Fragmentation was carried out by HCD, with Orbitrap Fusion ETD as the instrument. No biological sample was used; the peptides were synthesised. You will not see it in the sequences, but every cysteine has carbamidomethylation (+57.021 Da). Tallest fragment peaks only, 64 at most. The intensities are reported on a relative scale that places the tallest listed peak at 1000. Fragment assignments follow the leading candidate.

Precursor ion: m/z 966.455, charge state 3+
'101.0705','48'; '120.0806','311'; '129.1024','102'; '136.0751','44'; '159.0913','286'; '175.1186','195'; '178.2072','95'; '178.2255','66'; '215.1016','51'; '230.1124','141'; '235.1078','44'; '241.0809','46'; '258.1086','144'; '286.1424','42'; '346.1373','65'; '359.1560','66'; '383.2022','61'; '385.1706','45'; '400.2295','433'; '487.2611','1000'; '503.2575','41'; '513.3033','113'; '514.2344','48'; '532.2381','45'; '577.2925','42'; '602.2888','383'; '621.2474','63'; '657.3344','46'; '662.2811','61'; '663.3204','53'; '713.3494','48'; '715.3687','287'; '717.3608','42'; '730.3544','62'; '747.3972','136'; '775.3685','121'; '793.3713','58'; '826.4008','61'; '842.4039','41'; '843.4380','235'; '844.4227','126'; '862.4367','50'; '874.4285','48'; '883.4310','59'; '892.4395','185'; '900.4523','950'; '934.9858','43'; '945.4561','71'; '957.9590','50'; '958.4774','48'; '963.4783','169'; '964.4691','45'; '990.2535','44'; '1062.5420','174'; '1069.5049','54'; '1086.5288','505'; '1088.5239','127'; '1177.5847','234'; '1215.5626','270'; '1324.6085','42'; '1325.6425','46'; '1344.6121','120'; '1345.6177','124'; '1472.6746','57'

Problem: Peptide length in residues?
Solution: 25 residues in total.

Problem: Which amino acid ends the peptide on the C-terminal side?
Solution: R (arginine).

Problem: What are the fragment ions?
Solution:
imm. Q	101.0705
imm. F	120.0806
imm. W	159.0913
y1+	175.1186
internal DV	215.1016
internal TQ	230.1124
internal SF	235.1078
internal QE	258.1086
internal DVA	286.1424
internal TQE	359.1560
y3-NH3+	383.2022
b4-H2O+	385.1706
y3+	400.2295
y4+	487.2611
b5-H2O+	532.2381
y5+	602.2888
b13++	713.3494
y6+	715.3687
b7-H2O+	775.3685
b7+	793.3713
y7-NH3+	826.4008
y7+	843.4380
b8-H2O+	874.4285
y8-NH3+	883.4310
b8+	892.4395
y8+	900.4523
b9-H2O+	945.4561
b9+	963.4783
b9+ 13C	964.4691
b10+	1062.5420
y9-NH3+	1069.5049
y9+	1086.5288
b11+	1177.5847
y10+	1215.5626
y11+	1344.6121
y11+ 13C	1345.6177
y12+	1472.6746

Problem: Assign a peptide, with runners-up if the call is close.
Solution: ESVSFKDVAVDFTQEEWGQLDSPQR
Estimated confidence: 99%
Other possibilities: nothing close

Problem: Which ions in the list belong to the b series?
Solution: b7, b8, b9, b10, b11 and b13.

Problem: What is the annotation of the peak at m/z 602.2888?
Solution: For m/z 602.2888, the assignment is y5+: the last 5 residues (DSPQR), charge 1+.